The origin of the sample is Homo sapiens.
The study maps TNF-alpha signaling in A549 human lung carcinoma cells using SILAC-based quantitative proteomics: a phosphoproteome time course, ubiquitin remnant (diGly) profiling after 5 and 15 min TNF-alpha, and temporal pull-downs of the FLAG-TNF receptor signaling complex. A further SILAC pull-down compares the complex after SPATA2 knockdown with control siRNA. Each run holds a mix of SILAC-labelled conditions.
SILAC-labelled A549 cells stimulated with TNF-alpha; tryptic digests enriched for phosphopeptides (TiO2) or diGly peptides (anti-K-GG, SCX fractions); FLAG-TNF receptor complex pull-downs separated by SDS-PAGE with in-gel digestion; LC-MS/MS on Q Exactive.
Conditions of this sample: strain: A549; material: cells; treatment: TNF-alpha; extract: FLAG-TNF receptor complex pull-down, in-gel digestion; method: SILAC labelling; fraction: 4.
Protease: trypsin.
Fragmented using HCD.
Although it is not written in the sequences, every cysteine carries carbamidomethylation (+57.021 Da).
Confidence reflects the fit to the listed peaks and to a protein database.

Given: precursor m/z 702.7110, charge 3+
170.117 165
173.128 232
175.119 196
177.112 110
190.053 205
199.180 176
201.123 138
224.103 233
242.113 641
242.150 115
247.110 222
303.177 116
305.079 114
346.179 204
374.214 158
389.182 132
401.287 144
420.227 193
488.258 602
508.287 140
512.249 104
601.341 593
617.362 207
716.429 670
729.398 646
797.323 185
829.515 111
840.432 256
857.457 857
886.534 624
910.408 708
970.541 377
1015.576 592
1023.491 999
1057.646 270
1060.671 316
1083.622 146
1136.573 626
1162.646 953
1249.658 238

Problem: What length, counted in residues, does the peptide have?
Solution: Number of residues: 18.

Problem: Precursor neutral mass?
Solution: 2105.111 Da = 3 × (m/z − 1.00728).

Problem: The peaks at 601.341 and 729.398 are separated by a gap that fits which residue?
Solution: Here the gap is 128.057, a match for glutamine (Q) with its residue mass of 128.059.

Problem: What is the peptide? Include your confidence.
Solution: [Acetyl]-M[Oxidation]DLANHGLILLQQLNAQR
Conf.: 99%

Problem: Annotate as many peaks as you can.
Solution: 175.119: y1, 303.177: y2, 374.214: y3, 488.258: y4, 601.341: y5, 729.398: y6, 857.457: y7, 970.541: y8, 1083.622: y9, 190.053: b1, 305.079: b2, 797.323: b7, 910.408: b8, 1023.491: b9, 512.249: b9++, 1136.573: b10, 1249.658: b11, 840.432: y7-NH3, 242.150: int. LQ

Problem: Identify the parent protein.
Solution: Zinc finger and BTB domain-containing protein 2 (ZBTB2, Q8N680), residues 1 to 18.

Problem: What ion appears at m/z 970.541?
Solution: m/z 970.541: y8, the last 8 residues (LQQLNAQR), charge 1+.